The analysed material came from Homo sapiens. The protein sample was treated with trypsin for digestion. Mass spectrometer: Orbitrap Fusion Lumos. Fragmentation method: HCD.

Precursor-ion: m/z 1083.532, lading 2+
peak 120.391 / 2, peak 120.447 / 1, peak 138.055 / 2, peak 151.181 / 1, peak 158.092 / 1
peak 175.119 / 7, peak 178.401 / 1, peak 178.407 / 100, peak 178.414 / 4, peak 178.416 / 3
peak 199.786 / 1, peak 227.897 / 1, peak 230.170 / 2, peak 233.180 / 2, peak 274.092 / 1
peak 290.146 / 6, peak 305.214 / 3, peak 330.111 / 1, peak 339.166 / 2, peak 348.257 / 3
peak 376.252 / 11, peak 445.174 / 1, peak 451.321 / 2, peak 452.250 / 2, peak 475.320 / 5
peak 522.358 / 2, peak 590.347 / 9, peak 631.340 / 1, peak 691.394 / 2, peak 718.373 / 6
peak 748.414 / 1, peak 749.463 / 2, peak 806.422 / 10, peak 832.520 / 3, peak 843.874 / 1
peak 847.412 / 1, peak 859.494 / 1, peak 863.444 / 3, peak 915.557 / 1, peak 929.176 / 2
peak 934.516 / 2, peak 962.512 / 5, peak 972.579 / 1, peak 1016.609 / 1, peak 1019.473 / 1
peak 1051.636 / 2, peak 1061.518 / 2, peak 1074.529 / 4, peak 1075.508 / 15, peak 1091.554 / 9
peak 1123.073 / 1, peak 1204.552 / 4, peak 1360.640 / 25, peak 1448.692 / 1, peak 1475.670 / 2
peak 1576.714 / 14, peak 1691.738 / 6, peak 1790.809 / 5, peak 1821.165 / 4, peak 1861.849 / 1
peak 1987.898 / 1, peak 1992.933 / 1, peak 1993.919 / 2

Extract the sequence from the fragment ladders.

The precursor m/z of 1083.532 at charge 2+ translates to a neutral mass of 2165.049 Da.

Start at 19.018 (water plus a proton) and follow the y series from the C-terminus:
y1 175.119: +156.101 = R
y2 290.146: +115.027 = D
y ion 631.340: +341.194 = an unassigned stretch
y ion 718.373: +87.033 = S
y ion 847.412: +129.039 = E
y ion 1075.508: +228.096 = a gap, perhaps D + L/I, or E + V, or M + P, or N + N
y ion 1204.552: +129.044 = E
y ion 1360.640: +156.088 = a gap, perhaps R, or G + V
y ion 1475.670: +115.030 = D
y ion 1576.714: +101.044 = T
y ion 1691.738: +115.024 = D
y ion 1790.809: +99.071 = V
Whole peptide (MH+) minus the last y ion: 375.25 = A with the terminal +304.21

For the b series, read from the N-terminus and start from a proton (1.007):
b1 376.252: +375.245 = A with the terminal +304.21
b2 475.320: +99.068 = V
b3 590.347: +115.027 = D
b4 691.394: +101.047 = T
b5 806.422: +115.028 = D
b6 863.444: +57.022 = G
b7 962.512: +99.068 = V
b8 1091.554: +129.042 = E
b ion 1448.692: +357.138 = an unassigned stretch

Sequence with mass gaps: [+304.2071]-AVDTDGVE[228.096 Da]ES[341.194 Da]DR.

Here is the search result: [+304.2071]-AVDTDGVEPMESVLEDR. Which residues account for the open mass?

- PM: calculated 228.093, observed 228.096
- VLE: calculated 341.195, observed 341.194
The peptide's calculated mass is 2165.048 Da.

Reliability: secure, 99%
What each peak is: 175.119 -> y1, 290.146 -> y2, 631.340 -> y5, 718.373 -> y6, 847.412 -> y7, 1075.508 -> y9, 1204.552 -> y10, 1360.640 -> y12, 1475.670 -> y13, 1576.714 -> y14, 1691.738 -> y15, 1790.809 -> y16, 376.252 -> b1, 475.320 -> b2, 590.347 -> b3, 691.394 -> b4, 806.422 -> b5, 863.444 -> b6, 962.512 -> b7, 1091.554 -> b8, 1448.692 -> b11, 158.092 -> y1-NH3, 348.257 -> a1, 934.516 -> a7, 1074.529 -> p-H2O(2+), 445.174 -> int(PMES), 305.214 -> tag ion